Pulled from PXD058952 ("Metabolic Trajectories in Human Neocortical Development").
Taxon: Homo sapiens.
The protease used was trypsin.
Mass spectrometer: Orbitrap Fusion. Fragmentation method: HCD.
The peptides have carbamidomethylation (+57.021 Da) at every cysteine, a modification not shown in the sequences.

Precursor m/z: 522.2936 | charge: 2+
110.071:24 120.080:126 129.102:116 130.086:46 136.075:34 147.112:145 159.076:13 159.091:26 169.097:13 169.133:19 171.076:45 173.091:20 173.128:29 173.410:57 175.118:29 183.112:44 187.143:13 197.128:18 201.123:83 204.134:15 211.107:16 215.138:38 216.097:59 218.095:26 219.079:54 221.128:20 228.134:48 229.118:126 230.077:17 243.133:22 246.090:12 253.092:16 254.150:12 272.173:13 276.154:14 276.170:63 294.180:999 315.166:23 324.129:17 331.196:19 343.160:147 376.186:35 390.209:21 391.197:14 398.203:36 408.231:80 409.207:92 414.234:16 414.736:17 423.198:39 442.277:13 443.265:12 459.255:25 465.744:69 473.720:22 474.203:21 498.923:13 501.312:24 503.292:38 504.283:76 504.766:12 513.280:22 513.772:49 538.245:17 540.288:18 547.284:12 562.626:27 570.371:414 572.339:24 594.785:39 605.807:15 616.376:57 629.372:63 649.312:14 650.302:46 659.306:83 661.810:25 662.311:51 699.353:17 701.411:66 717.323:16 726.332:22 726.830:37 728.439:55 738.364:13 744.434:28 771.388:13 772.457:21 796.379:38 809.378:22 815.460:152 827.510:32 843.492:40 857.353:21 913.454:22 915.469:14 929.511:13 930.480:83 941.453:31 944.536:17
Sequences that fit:
1. LDNMPLRGK | 0.90
Modified residues: none; Elemental formula: C44H78N14O13S; Monoisotopic mass: 1042.5593 Da; Mass error: +12.7 ppm; Share of listed intensity explained: 33%; Bond coverage: 6 of 8; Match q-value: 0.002; Protein match: Non-POU domain-containing octamer-binding protein (NONO, Q15233); Residues: 129-137; Protein's organism: Homo sapiens; Cleavage: one end was not made by the enzyme
Fragment ions: 129.102 [y1-H2O], 130.086 [y1-NH3], 147.112 [y1], 201.123 [a2], 204.134 [y2], 211.107 [b2-H2O], 229.118 [b2], 315.166 [a3], 343.160 [b3], 408.231 [y7^2+], 465.744 [y8^2+], 474.203 [b4], 513.280 [precursor-H2O^2+], 513.772 [precursor-NH3^2+], 570.371 [y5], 701.411 [y6], 815.460 [y7], 913.454 [y8-NH3], 930.480 [y8]